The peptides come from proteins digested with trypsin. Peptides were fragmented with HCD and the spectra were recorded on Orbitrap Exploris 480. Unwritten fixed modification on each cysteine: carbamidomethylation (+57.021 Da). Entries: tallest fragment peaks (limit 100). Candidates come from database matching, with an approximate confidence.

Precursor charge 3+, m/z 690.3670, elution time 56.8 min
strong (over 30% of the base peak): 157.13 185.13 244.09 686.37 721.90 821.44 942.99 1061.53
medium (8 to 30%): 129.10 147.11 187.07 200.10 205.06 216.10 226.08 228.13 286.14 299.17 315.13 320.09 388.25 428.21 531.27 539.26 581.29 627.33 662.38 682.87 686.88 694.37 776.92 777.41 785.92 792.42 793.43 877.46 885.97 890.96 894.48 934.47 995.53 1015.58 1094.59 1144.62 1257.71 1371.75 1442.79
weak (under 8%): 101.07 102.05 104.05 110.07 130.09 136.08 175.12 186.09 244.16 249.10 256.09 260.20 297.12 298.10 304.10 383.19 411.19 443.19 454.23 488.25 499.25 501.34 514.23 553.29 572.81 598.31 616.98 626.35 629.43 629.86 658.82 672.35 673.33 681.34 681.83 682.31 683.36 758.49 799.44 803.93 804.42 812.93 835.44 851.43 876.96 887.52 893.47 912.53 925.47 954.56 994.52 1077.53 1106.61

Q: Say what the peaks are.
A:
mz,ion
147.11,y(1)
260.20,y(2)
388.25,y(4)
501.34,y(5)
629.43,y(6)
1015.58,y(9)
1144.62,y(10)
572.81,y(10)^2
1257.71,y(11)
1371.75,y(12)
1442.79,y(13)
721.90,y(13)^2
785.92,y(14)^2
821.44,y(15)^2
885.97,y(16)^2
942.99,y(17)^2
185.13,b(2)
299.17,b(3)
428.21,b(4)
499.25,b(5)
925.47,b(9)
129.10,y(1)-H2O
130.09,y(1)-NH3
776.92,y(14)-H2O^2
777.41,y(14)-NH3^2
812.93,y(15)-NH3^2
876.96,y(16)-H2O^2
934.47,y(17)-NH3^2
411.19,b(4)-NH3
157.13,a(2)
186.09,AN internal
200.10,AQ internal
216.10,NE-CO internal
226.08,NE-H2O internal
228.13,LN internal
244.09,NE internal
297.12,NEA-H2O internal
315.13,NEA internal
443.19,NEAQ internal
101.07,immonium Q
102.05,immonium E
877.46,y(16)-H2O^2 13C

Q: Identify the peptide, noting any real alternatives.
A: ALNEAQANIEEQEKLGAIK [0.99]